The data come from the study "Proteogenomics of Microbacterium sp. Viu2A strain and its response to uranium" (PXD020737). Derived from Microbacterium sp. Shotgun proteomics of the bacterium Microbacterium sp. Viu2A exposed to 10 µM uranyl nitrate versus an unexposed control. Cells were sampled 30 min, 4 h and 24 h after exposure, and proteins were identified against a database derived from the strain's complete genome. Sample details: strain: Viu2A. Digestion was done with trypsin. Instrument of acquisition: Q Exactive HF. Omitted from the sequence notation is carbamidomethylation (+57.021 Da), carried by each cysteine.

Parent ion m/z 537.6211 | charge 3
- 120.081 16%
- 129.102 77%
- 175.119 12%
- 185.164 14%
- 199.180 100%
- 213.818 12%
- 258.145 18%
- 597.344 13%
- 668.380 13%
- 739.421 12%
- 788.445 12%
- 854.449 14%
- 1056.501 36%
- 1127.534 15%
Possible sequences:
1. LLSGLADSDAALTHAR | 90%
Mods: none | Mass error: -0.6 ppm | Bonds covered: 7 of 15 | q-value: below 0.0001 | From protein: DNA repair protein RecN (recN, A0AAJ6AQU4) | Measured neutral mass: 1609.841 Da
Identified fragments:
y1 175.119
a2 199.180
int(LSG) 258.145
y5 597.344
y6 668.380
y7 739.421
y8 854.449
y10 1056.501
y11 1127.534